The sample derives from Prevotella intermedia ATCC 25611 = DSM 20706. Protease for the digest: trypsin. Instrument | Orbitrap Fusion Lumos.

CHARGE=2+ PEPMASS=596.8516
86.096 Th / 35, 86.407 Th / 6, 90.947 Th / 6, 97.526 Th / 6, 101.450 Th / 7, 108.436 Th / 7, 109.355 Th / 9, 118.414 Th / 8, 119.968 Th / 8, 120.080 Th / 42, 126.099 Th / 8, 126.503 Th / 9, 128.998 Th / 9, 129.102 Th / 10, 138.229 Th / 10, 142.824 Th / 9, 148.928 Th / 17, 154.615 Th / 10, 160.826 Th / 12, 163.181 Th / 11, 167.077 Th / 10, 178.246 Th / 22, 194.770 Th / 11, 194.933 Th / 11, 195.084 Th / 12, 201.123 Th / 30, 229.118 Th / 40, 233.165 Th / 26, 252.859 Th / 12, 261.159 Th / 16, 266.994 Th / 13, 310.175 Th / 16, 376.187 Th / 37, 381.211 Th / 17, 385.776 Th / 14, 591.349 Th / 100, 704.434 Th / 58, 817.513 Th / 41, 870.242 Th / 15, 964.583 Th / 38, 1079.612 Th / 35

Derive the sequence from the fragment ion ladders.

The uncharged mass of the precursor at m/z 596.8516 (2+) is 1191.689 Da.

Starting from water plus a proton (19.018), the y series reads from the C-terminus:
y2 310.175: +291.157 = maybe K + Y; order not shown
y3 381.211: +71.036 = A
y5 591.349: +210.138 = maybe L/I + P; order not shown
y6 704.434: +113.085 = L/I
y7 817.513: +113.079 = L/I
y8 964.583: +147.070 = F
y9 1079.612: +115.029 = D
Subtract the last y ion from the whole peptide (MH+): 113.08 = L/I

With a proton (1.007) as the starting point, the b ladder from the N-terminus reads:
b2 229.118: +228.111 = maybe D + L/I, or E + V, or M + P; order not shown
b3 376.187: +147.069 = F

These steps get as far as LDFLL[210.138]A[291.157], leaving the gaps open. Each L may be isoleucine.

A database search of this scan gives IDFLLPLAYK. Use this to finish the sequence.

PL weighs 210.137, for the gap of 210.138.
YK weighs 291.158, for the gap of 291.157.
Calculated mass 1191.690 Da; observed 1191.689 Da.

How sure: 99%
Identified fragments:
| m/z | ion |
|---|---|
| 310.175 | y2+ |
| 381.211 | y3+ |
| 591.349 | y5+ |
| 704.434 | y6+ |
| 817.513 | y7+ |
| 964.583 | y8+ |
| 1079.612 | y9+ |
| 229.118 | b2+ |
| 376.187 | b3+ |
| 129.102 | y1-H2O+ |
| 201.123 | a2+ |
| 233.165 | int FL-CO |
| 261.159 | int FL |
| 86.096 | Imm-L/I |
| 120.080 | Imm-F |